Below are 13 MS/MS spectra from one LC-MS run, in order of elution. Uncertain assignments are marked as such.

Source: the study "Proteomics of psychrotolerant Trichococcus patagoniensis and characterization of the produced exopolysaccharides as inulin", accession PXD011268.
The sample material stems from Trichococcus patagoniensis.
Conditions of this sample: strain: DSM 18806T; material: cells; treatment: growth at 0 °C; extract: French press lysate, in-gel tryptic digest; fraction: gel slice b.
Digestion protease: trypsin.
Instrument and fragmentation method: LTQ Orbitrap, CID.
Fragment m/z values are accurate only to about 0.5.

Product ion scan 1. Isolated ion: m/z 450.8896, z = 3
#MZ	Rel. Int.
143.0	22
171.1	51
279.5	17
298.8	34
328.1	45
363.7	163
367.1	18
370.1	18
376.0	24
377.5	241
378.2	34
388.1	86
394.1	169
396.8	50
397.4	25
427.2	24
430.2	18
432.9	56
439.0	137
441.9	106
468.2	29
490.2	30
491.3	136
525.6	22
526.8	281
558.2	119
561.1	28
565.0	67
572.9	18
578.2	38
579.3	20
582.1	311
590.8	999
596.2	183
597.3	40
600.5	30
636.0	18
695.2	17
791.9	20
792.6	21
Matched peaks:
| m/z | ion |
|---|---|
| 491.3 | y9++ |
| 526.8 | y10++ |
| 590.8 | y11++ |
| 394.1 | y11+++ |
| 171.1 | b2 |
| 427.2 | b5 |
| 143.0 | a2 |
Top candidate: AVQAGTSHYMGTK
Confidence: 90%

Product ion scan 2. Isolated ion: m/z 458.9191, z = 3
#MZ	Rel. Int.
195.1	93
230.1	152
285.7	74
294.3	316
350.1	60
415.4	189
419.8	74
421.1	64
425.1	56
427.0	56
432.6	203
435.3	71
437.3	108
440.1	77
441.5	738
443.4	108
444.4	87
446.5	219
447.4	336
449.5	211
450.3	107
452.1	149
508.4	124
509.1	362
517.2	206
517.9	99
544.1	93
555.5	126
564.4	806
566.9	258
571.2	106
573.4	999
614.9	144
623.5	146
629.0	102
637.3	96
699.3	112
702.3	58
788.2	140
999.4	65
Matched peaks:
| m/z | ion |
|---|---|
| 294.3 | y5++ |
| 702.3 | y6 |
| 509.1 | y8++ |
| 573.4 | y9++ |
| 637.3 | y10++ |
| 230.1 | b2 |
| 788.2 | b6 |
| 452.1 | b7++ |
| 614.9 | b10++ |
| 564.4 | y9-H2O++ |
| 517.2 | a4 |
Top candidate: TQEWKDNKVVK
Confidence: 99%

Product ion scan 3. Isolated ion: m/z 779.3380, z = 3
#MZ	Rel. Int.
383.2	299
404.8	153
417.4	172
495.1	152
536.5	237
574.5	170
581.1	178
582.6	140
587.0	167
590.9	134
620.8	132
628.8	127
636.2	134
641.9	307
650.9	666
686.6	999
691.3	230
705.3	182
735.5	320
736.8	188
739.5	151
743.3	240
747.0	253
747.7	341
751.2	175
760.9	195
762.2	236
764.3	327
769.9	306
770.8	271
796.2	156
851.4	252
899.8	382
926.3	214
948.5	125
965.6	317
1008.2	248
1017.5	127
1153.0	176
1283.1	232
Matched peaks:
| m/z | ion |
|---|---|
| 764.3 | y6 |
| 851.4 | y7 |
| 965.6 | y8 |
| 582.6 | y10++ |
| 762.2 | y13++ |
| 536.5 | b8++ |
| 587.0 | b9++ |
| 650.9 | b10++ |
| 686.6 | b11++ |
| 743.3 | b12++ |
| 899.8 | b15++ |
| 948.5 | y8-NH3 |
| 641.9 | b10-H2O++ |
| 926.3 | b16-H2O++ |
| 1008.2 | b17-H2O++ |
Top candidate: M(ox)HHIYDEETQANSPEAYER
Confidence: 90%

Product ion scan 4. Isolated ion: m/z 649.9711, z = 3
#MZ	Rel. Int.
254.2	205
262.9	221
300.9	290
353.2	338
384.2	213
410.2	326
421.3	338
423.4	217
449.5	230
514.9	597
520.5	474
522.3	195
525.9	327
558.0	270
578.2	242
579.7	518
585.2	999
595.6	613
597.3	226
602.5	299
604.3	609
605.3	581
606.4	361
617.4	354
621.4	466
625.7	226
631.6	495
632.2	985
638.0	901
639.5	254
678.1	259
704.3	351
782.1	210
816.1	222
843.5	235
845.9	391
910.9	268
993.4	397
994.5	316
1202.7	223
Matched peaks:
| m/z | ion |
|---|---|
| 421.3 | y7++ |
| 520.5 | y9++ |
| 578.2 | y10++ |
| 843.5 | y15++ |
| 262.9 | b2 |
Top candidate: VYDKISSDAQSEYDATR
Confidence: 90%

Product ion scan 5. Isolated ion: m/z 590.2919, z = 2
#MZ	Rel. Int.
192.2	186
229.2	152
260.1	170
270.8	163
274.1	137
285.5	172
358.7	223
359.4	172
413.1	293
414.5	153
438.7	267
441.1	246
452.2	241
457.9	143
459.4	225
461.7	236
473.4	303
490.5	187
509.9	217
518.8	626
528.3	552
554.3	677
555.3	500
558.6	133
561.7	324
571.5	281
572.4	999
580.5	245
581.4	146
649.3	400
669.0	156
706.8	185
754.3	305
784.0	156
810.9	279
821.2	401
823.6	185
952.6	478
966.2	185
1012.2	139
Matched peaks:
| m/z | ion |
|---|---|
| 359.4 | y3 |
| 473.4 | y4 |
| 821.2 | b7 |
| 229.2 | b2 or y2-NH3 |
Top candidate: VEAEM(ox)MNIVK
Confidence: 40%
Other contenders: AEYDEAGRLR (confidence 10%); VEAEMM(ox)NIVK (confidence 10%)

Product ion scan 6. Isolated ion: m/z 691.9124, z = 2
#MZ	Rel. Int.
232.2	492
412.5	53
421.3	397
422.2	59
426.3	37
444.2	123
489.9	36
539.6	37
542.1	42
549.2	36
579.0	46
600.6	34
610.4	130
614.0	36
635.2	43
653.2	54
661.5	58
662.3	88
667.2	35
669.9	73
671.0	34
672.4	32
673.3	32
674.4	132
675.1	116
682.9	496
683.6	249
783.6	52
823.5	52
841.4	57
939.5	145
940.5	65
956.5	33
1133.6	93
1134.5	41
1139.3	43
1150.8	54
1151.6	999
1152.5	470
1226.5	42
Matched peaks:
| m/z | ion |
|---|---|
| 232.2 | y2 |
| 444.2 | y4 |
| 841.4 | y7 |
| 421.3 | y7++ |
| 956.5 | y8 |
| 579.0 | y10++ |
| 783.6 | b7 |
| 939.5 | b8 |
| 1151.6 | b10 |
| 426.3 | y4-H2O |
| 823.5 | y7-H2O |
| 1133.6 | b10-H2O |
| 682.9 | parent-H2O++ |
| 940.5 | b8 isotope |
| 1152.5 | b10 isotope |
Top candidate: LITVDKIRPDGR
Confidence: 99%

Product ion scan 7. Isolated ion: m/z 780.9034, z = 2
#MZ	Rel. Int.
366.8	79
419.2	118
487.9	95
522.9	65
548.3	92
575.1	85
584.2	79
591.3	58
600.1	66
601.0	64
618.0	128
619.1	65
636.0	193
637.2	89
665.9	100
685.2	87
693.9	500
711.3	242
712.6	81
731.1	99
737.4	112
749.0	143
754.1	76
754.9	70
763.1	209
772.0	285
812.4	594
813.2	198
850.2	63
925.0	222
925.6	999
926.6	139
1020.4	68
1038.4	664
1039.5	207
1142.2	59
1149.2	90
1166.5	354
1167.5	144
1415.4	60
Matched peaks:
| m/z | ion |
|---|---|
| 419.2 | y4 |
| 548.3 | y5 |
| 711.3 | y6 |
| 812.4 | y7 |
| 925.6 | y8 |
| 1038.4 | y9 |
| 1166.5 | y10 |
| 584.2 | y10++ |
| 693.9 | y12++ |
| 737.4 | y13++ |
| 522.9 | b5 |
| 636.0 | b6 |
| 850.2 | b8 |
| 1142.2 | b10 |
| 1020.4 | y9-H2O |
| 731.1 | b7-H2O |
| 772.0 | parent-H2O++ |
| 637.2 | b6 isotope |
| 813.2 | y7 isotope |
| 926.6 | y8 isotope |
| 1039.5 | y9 isotope |
| 1167.5 | y10 isotope |
Top candidate: SSGYQILTYESGKK
Confidence: 99%

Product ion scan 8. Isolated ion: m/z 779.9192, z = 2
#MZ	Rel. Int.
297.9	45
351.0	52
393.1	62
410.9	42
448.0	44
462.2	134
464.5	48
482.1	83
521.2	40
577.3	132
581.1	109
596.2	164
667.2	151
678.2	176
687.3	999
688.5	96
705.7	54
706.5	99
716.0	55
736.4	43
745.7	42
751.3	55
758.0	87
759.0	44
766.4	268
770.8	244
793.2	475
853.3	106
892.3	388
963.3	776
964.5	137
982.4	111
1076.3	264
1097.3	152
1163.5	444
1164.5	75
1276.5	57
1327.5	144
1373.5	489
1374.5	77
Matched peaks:
| m/z | ion |
|---|---|
| 462.2 | y4 |
| 577.3 | y5 |
| 706.5 | y6 |
| 793.2 | y7 |
| 892.3 | y8 |
| 963.3 | y9 |
| 482.1 | y9++ |
| 1076.3 | y10 |
| 1163.5 | y11 |
| 1276.5 | y12 |
| 1373.5 | y13 |
| 687.3 | y13++ |
| 751.3 | y14++ |
| 596.2 | b6 |
| 667.2 | b7 |
| 766.4 | b8 |
| 853.3 | b9 |
| 982.4 | b10 |
| 1097.3 | b11 |
| 1327.5 | b13 |
| 678.2 | y13-H2O++ |
| 770.8 | parent-H2O++ |
| 1164.5 | y11 isotope |
| 1374.5 | y13 isotope |
Top candidate: GKPLSIAVSEDMVGR
Confidence: 99%

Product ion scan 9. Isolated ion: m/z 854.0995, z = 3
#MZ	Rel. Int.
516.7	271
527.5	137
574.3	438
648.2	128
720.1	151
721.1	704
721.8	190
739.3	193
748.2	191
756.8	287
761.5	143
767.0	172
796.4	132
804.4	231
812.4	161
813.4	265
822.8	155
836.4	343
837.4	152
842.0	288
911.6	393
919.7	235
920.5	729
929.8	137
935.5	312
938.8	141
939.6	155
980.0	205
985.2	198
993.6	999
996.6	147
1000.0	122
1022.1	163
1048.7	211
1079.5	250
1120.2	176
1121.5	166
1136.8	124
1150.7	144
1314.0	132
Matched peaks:
| m/z | ion |
|---|---|
| 574.3 | y5 |
| 935.5 | y8 |
| 1048.7 | y9 |
| 721.8 | b13++ |
| 813.4 | b15++ |
| 920.5 | b17++ |
| 1150.7 | y21-H2O++ |
| 748.2 | b14-H2O++ |
| 804.4 | b15-H2O++ |
| 911.6 | b17-H2O++ |
| 985.2 | b18-H2O++ |
Top candidate: ELRNELTEAADAQAIDVFGDNLR
Confidence: 90%

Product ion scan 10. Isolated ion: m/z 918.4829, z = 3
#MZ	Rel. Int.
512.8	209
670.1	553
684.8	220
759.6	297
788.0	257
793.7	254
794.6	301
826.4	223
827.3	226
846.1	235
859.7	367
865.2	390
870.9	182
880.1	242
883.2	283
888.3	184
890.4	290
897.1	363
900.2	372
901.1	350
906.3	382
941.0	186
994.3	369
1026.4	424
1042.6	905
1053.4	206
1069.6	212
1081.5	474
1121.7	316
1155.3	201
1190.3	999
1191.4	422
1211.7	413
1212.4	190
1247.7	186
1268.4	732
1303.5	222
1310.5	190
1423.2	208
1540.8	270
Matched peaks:
| m/z | ion |
|---|---|
| 759.6 | y7 |
| 888.3 | y8 |
| 880.1 | y17++ |
| 1042.6 | y20++ |
| 670.1 | b6 |
| 1310.5 | b13 |
| 1155.3 | b22++ |
| 1212.4 | b23++ |
| 994.3 | b9 or y19++ |
Top candidate: EANQINPNIGTGTIEIEAESVEILAK
Confidence: 60%

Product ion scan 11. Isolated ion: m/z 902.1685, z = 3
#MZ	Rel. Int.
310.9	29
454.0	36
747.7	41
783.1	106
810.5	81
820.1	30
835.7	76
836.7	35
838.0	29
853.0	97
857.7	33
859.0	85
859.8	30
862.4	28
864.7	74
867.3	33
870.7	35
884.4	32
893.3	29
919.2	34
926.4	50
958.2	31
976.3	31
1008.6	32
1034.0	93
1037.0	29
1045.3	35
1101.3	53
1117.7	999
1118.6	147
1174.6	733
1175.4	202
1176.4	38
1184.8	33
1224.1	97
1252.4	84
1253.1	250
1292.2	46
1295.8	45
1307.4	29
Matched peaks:
| m/z | ion |
|---|---|
| 976.3 | y18++ |
| 1034.0 | y19++ |
| 1117.7 | y21++ |
| 1174.6 | y22++ |
| 1224.1 | y23++ |
| 1253.1 | y24++ |
| 864.7 | y25+++ |
| 1037.0 | b20++ |
| 810.5 | y23-H2O+++ |
| 926.4 | a10 |
Top candidate: ISGVNPADISVLMVYVTQGKIAKTAE
Confidence: 90%

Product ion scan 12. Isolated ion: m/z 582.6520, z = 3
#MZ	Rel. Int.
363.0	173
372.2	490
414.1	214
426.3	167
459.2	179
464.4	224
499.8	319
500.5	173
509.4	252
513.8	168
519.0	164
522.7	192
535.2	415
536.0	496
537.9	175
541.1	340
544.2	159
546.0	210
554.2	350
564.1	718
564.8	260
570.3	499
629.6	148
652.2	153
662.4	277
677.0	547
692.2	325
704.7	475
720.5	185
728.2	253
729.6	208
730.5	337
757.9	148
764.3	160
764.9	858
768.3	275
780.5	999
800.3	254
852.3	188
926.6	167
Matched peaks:
| m/z | ion |
|---|---|
| 499.8 | y9++ |
| 535.2 | y10++ |
| 780.5 | y14++ |
| 764.9 | b14++ |
| 800.3 | b15++ |
Top candidate: DAYDLVAPILEQISAK
Confidence: 90%

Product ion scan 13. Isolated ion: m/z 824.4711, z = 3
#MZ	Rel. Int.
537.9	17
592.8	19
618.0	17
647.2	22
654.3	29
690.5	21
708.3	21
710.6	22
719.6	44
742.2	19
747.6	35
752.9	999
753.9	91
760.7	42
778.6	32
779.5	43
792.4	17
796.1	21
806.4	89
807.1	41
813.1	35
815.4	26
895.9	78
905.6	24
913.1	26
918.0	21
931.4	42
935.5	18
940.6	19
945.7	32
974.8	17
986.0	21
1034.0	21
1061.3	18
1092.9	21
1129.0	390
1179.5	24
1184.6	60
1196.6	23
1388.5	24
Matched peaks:
| m/z | ion |
|---|---|
| 647.2 | y6 |
| 895.9 | y17++ |
| 931.4 | y18++ |
| 1129.0 | y22++ |
| 752.9 | y22+++ |
| 1196.6 | b12 |
| 913.1 | b18++ |
Top candidate: LTPANLAGMITLIEDGTISTKIAK
Confidence: 90%